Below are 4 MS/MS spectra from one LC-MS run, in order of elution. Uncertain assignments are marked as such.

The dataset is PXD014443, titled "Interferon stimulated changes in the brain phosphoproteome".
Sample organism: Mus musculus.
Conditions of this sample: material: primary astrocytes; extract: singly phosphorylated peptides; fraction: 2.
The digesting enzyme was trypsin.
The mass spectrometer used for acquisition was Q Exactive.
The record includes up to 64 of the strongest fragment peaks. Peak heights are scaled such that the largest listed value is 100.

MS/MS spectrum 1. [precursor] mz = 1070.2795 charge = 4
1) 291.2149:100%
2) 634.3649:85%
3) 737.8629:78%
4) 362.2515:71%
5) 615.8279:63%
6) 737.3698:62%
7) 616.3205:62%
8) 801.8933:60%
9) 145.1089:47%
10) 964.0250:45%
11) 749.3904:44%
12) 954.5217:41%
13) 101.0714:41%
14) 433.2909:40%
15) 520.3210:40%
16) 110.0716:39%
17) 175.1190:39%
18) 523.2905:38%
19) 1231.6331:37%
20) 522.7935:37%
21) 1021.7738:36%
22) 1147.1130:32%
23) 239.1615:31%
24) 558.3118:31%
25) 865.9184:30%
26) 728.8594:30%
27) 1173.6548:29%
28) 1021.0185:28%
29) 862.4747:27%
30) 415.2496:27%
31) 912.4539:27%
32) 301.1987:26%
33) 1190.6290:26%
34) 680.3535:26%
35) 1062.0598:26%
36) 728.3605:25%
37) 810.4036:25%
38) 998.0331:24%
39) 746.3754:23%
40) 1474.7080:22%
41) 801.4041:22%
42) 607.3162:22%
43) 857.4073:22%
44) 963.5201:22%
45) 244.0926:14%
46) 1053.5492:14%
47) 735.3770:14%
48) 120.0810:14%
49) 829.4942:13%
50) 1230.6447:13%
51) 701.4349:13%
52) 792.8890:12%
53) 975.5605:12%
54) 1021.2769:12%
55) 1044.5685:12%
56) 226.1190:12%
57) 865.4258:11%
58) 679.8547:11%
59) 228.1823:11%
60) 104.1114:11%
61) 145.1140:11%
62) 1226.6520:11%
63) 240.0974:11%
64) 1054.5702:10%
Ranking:
* [iTRAQ4plex]-HK[iTRAQ4plex]FQSQADQDQQASGLQS[Phospho]PPSRDLSPTLLDNSAAK[iTRAQ4plex] (55%)
* [iTRAQ4plex]-HK[iTRAQ4plex]FQSQADQDQQASGLQSPPSRDLS[Phospho]PTLLDNSAAK[iTRAQ4plex] (30%)
* [iTRAQ4plex]-HK[iTRAQ4plex]FQSQADQDQQASGLQSPPS[Phospho]RDLSPTLLDNSAAK[iTRAQ4plex] (10%)
The doubt is over which residue is modified.
Precursor neutral mass: 4277.089 Da
Interpreted peaks, taking the likeliest candidate:
1) 291.2149:100% "y1+"
2) 634.3649:85% "y5+"
3) 737.8629:78% "unknown"
4) 362.2515:71% "y2+"
5) 615.8279:63% "b8++"
6) 737.3698:62% "b10++"
7) 616.3205:62% "unknown"
8) 801.8933:60% "unknown"
9) 145.1089:47% "whole tag"
10) 964.0250:45% "y17++ 13C"
11) 749.3904:44% "y6+"
12) 954.5217:41% "y17-H2O++"
13) 101.0714:41% "imm. Q"
14) 433.2909:40% "y3+"
15) 520.3210:40% "y4+"
16) 110.0716:39% "imm. H"
17) 175.1190:39% "unknown"
18) 523.2905:38% "b6++ 13C"
19) 1231.6331:37% "unknown"
20) 522.7935:37% "b6++"
21) 1021.7738:36% "unknown"
22) 1147.1130:32% "y21-H3PO4++"
23) 239.1615:31% "unknown"
24) 558.3118:31% "b7++"
25) 865.9184:30% "unknown"
26) 728.8594:30% "b10-NH3++"
27) 1173.6548:29% "y10+"
28) 1021.0185:28% "unknown"
29) 862.4747:27% "y7+"
30) 415.2496:27% "b4++"
31) 912.4539:27% "unknown"
32) 301.1987:26% "unknown"
33) 1190.6290:26% "y22-H3PO4++"
34) 680.3535:26% "unknown"
35) 1062.0598:26% "y19-H3PO4++"
36) 728.3605:25% "b10-H2O++"
37) 810.4036:25% "unknown"
38) 998.0331:24% "y18-H3PO4++"
39) 746.3754:23% "unknown"
40) 1474.7080:22% "unknown"
41) 801.4041:22% "b11++"
42) 607.3162:22% "b8-NH3++"
43) 857.4073:22% "unknown"
44) 963.5201:22% "y17++"
45) 244.0926:14% "internal DQ"
46) 1053.5492:14% "unknown"
47) 735.3770:14% "unknown"
48) 120.0810:14% "imm. F"
49) 829.4942:13% "b4+"
50) 1230.6447:13% "b8+"
51) 701.4349:13% "b3+"
52) 792.8890:12% "b11-NH3++"
53) 975.5605:12% "y8+"
54) 1021.2769:12% "unknown"
55) 1044.5685:12% "unknown"
56) 226.1190:12% "unknown"
57) 865.4258:11% "b12++"
58) 679.8547:11% "b9++"
59) 228.1823:11% "unknown"
60) 104.1114:11% "unknown"
61) 145.1140:11% "unknown"
62) 1226.6520:11% "unknown"
63) 240.0974:11% "unknown"
64) 1054.5702:10% "unknown"

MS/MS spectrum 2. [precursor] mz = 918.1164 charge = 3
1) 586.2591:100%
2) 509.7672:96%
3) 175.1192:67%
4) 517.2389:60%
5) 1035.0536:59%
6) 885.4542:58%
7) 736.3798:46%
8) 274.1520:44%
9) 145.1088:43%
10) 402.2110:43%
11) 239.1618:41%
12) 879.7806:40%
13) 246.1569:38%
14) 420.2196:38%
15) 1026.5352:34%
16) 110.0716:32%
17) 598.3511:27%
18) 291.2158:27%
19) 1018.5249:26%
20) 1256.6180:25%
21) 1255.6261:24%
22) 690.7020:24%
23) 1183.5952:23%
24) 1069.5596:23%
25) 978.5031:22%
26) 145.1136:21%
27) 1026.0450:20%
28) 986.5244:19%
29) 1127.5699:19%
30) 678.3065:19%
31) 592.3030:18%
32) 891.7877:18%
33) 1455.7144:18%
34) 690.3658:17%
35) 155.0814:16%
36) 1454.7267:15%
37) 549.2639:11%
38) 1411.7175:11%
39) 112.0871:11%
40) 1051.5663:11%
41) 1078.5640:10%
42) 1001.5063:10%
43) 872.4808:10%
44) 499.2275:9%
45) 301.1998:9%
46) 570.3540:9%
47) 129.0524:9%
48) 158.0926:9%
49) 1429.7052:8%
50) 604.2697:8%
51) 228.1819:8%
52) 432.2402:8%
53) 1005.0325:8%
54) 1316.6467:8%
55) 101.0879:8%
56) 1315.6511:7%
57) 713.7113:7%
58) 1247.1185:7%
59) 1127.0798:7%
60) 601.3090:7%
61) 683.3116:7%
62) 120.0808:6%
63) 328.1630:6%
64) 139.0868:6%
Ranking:
* [iTRAQ4plex]-EQDS[Phospho]PPMK[iTRAQ4plex]PGALDAIREETGSR (99%)
Mods: an iTRAQ 4-plex tag on the N-terminus, phosphorylation on S4 and an iTRAQ 4-plex tag on K8 | Theoretical neutral mass: 2751.3142 Da | Precursor neutral mass: 2751.327 Da
Interpreted peaks:
1) 586.2591:100% "b4-H3PO4+"
2) 509.7672:96% "y9++"
3) 175.1192:67% "y1+"
4) 517.2389:60% "b3+"
5) 1035.0536:59% "y18++"
6) 885.4542:58% "prec-H3PO4+++"
7) 736.3798:46% "y14++"
8) 274.1520:44% "b1+"
9) 145.1088:43% "whole tag"
10) 402.2110:43% "b2+"
11) 239.1618:41% "unknown"
12) 879.7806:40% "unknown"
13) 246.1569:38% "a1+"
14) 420.2196:38% "y4+"
15) 1026.5352:34% "y18-NH3++"
16) 110.0716:32% "unknown"
17) 598.3511:27% "internal PPMK[iTRAQ4plex]"
18) 291.2158:27% "unknown"
19) 1018.5249:26% "y9+"
20) 1256.6180:25% "unknown"
21) 1255.6261:24% "unknown"
22) 690.7020:24% "unknown"
23) 1183.5952:23% "b8-H3PO4+"
24) 1069.5596:23% "y19-H3PO4++"
25) 978.5031:22% "unknown"
26) 145.1136:21% "unknown"
27) 1026.0450:20% "y18-H2O++"
28) 986.5244:19% "y17++"
29) 1127.5699:19% "unknown"
30) 678.3065:19% "y6+"
31) 592.3030:18% "b8-H3PO4++"
32) 891.7877:18% "unknown"
33) 1455.7144:18% "unknown"
34) 690.3658:17% "unknown"
35) 155.0814:16% "internal PG"
36) 1454.7267:15% "y14-NH3+"
37) 549.2639:11% "y5+"
38) 1411.7175:11% "unknown"
39) 112.0871:11% "imm. R-NH3"
40) 1051.5663:11% "unknown"
41) 1078.5640:10% "unknown"
42) 1001.5063:10% "y9-NH3+"
43) 872.4808:10% "y15++"
44) 499.2275:9% "b3-H2O+"
45) 301.1998:9% "unknown"
46) 570.3540:9% "unknown"
47) 129.0524:9% "unknown"
48) 158.0926:9% "y1-NH3+"
49) 1429.7052:8% "unknown"
50) 604.2697:8% "unknown"
51) 228.1819:8% "unknown"
52) 432.2402:8% "unknown"
53) 1005.0325:8% "unknown"
54) 1316.6467:8% "unknown"
55) 101.0879:8% "unknown"
56) 1315.6511:7% "unknown"
57) 713.7113:7% "unknown"
58) 1247.1185:7% "unknown"
59) 1127.0798:7% "y20-H3PO4++"
60) 601.3090:7% "unknown"
61) 683.3116:7% "b5-H3PO4+"
62) 120.0808:6% "unknown"
63) 328.1630:6% "unknown"
64) 139.0868:6% "unknown"

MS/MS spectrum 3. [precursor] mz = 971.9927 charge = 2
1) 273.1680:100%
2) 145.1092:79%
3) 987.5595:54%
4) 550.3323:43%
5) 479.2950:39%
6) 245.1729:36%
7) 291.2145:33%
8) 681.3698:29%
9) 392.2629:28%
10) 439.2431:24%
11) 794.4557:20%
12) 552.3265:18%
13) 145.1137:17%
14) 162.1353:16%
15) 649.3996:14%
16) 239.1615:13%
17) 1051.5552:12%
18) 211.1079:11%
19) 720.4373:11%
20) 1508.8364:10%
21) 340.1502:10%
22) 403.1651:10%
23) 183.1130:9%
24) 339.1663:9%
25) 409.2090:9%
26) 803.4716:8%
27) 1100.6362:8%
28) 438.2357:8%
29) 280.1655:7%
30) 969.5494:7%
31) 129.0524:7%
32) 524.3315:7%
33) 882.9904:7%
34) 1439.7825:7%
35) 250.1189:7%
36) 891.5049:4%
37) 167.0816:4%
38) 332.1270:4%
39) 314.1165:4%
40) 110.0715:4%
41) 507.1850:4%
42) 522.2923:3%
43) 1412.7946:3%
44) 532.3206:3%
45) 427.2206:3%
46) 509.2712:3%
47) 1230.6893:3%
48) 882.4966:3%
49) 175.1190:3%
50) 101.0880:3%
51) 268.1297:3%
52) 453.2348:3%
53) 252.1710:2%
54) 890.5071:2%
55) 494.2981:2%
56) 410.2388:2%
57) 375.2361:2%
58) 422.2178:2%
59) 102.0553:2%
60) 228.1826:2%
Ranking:
* [iTRAQ4plex]-QPS[Phospho]IELPSM[Oxidation]AVASTK[iTRAQ4plex] (99%)
Mods: an iTRAQ 4-plex tag on the N-terminus, phosphorylation on S3, oxidation on M9 and an iTRAQ 4-plex tag on K15 | Theoretical neutral mass: 1941.9726 Da | Precursor neutral mass: 1941.971 Da
Interpreted peaks:
1) 273.1680:100% "b1+"
2) 145.1092:79% "whole tag"
3) 987.5595:54% "y9-CH4SO+"
4) 550.3323:43% "y4+"
5) 479.2950:39% "y3+"
6) 245.1729:36% "a1+"
7) 291.2145:33% "y1+"
8) 681.3698:29% "b5-H3PO4+"
9) 392.2629:28% "y2+"
10) 439.2431:24% "b3-H3PO4+"
11) 794.4557:20% "b6-H3PO4+"
12) 552.3265:18% "b4-H3PO4+"
13) 145.1137:17% "unknown"
14) 162.1353:16% "unknown"
15) 649.3996:14% "y5+"
16) 239.1615:13% "unknown"
17) 1051.5552:12% "y9+"
18) 211.1079:11% "unknown"
19) 720.4373:11% "y6+"
20) 1508.8364:10% "unknown"
21) 340.1502:10% "unknown"
22) 403.1651:10% "internal PSM[Oxidation]A"
23) 183.1130:9% "unknown"
24) 339.1663:9% "unknown"
25) 409.2090:9% "unknown"
26) 803.4716:8% "y7-CH4SO+"
27) 1100.6362:8% "y10-CH4SO+"
28) 438.2357:8% "unknown"
29) 280.1655:7% "unknown"
30) 969.5494:7% "unknown"
31) 129.0524:7% "unknown"
32) 524.3315:7% "unknown"
33) 882.9904:7% "unknown"
34) 1439.7825:7% "unknown"
35) 250.1189:7% "unknown"
36) 891.5049:4% "b7-H3PO4+"
37) 167.0816:4% "unknown"
38) 332.1270:4% "internal PSM[Oxidation]"
39) 314.1165:4% "internal PSM[Oxidation]-H2O"
40) 110.0715:4% "unknown"
41) 507.1850:4% "internal PS[Phospho]IE"
42) 522.2923:3% "unknown"
43) 1412.7946:3% "unknown"
44) 532.3206:3% "y4-H2O+"
45) 427.2206:3% "internal ELPS"
46) 509.2712:3% "unknown"
47) 1230.6893:3% "unknown"
48) 882.4966:3% "unknown"
49) 175.1190:3% "unknown"
50) 101.0880:3% "unknown"
51) 268.1297:3% "unknown"
52) 453.2348:3% "unknown"
53) 252.1710:2% "unknown"
54) 890.5071:2% "y8-CH4SO+"
55) 494.2981:2% "unknown"
56) 410.2388:2% "unknown"
57) 375.2361:2% "y2-NH3+"
58) 422.2178:2% "unknown"
59) 102.0553:2% "imm. E"
60) 228.1826:2% "unknown"

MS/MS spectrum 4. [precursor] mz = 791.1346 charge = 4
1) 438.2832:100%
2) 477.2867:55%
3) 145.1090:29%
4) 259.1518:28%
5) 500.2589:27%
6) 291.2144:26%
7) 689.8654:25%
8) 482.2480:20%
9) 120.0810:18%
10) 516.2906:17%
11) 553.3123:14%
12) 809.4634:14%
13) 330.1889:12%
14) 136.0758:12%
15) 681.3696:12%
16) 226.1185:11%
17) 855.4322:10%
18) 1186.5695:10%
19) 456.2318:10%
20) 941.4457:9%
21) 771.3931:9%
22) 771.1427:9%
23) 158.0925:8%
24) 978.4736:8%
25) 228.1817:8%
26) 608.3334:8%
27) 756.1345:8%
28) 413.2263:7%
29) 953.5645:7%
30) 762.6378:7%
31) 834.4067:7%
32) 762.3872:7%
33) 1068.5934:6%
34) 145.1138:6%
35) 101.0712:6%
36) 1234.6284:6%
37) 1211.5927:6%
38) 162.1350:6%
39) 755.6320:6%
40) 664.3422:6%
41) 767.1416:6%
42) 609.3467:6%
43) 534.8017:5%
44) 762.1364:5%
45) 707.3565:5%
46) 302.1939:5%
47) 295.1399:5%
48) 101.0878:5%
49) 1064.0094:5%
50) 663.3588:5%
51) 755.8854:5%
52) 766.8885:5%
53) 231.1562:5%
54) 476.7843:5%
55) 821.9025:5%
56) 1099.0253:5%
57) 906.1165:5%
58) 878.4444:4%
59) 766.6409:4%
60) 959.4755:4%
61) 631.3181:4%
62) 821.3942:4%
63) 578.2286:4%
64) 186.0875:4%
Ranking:
* [iTRAQ4plex]-NATS[Phospho]PQVQRPSFMDYFDK[iTRAQ4plex]QDFK[iTRAQ4plex] (55%)
* [iTRAQ4plex]-NAT[Phospho]SPQVQRPSFMDYFDK[iTRAQ4plex]QDFK[iTRAQ4plex] (40%)
The doubt is over which residue is modified.
Precursor neutral mass: 3160.509 Da
Interpreted peaks, taking the likeliest candidate:
1) 438.2832:100% "y2+"
2) 477.2867:55% "y5++"
3) 145.1090:29% "whole tag"
4) 259.1518:28% "b1+"
5) 500.2589:27% "b4-H3PO4+"
6) 291.2144:26% "y1+"
7) 689.8654:25% "y8++"
8) 482.2480:20% "unknown"
9) 120.0810:18% "imm. F"
10) 516.2906:17% "internal DK[iTRAQ4plex]Q"
11) 553.3123:14% "y3+"
12) 809.4634:14% "unknown"
13) 330.1889:12% "b2+"
14) 136.0758:12% "imm. Y"
15) 681.3696:12% "y4+"
16) 226.1185:11% "internal PQ"
17) 855.4322:10% "y18+++"
18) 1186.5695:10% "unknown"
19) 456.2318:10% "unknown"
20) 941.4457:9% "unknown"
21) 771.3931:9% "unknown"
22) 771.1427:9% "unknown"
23) 158.0925:8% "unknown"
24) 978.4736:8% "y13++"
25) 228.1817:8% "unknown"
26) 608.3334:8% "y7++"
27) 756.1345:8% "unknown"
28) 413.2263:7% "b3-H2O+"
29) 953.5645:7% "y5+"
30) 762.6378:7% "unknown"
31) 834.4067:7% "unknown"
32) 762.3872:7% "unknown"
33) 1068.5934:6% "y6+"
34) 145.1138:6% "unknown"
35) 101.0712:6% "imm. Q"
36) 1234.6284:6% "unknown"
37) 1211.5927:6% "unknown"
38) 162.1350:6% "unknown"
39) 755.6320:6% "unknown"
40) 664.3422:6% "y4-NH3+"
41) 767.1416:6% "prec-H3PO4++++ 13C2"
42) 609.3467:6% "internal PQVQR"
43) 534.8017:5% "y6++"
44) 762.1364:5% "unknown"
45) 707.3565:5% "unknown"
46) 302.1939:5% "a2+"
47) 295.1399:5% "unknown"
48) 101.0878:5% "unknown"
49) 1064.0094:5% "unknown"
50) 663.3588:5% "y4-H2O+"
51) 755.8854:5% "unknown"
52) 766.8885:5% "prec-H3PO4++++ 13C"
53) 231.1562:5% "a1+"
54) 476.7843:5% "unknown"
55) 821.9025:5% "unknown"
56) 1099.0253:5% "unknown"
57) 906.1165:5% "unknown"
58) 878.4444:4% "unknown"
59) 766.6409:4% "prec-H3PO4++++"
60) 959.4755:4% "unknown"
61) 631.3181:4% "internal DK[iTRAQ4plex]QD"
62) 821.3942:4% "unknown"
63) 578.2286:4% "internal PSFMD"
64) 186.0875:4% "unknown"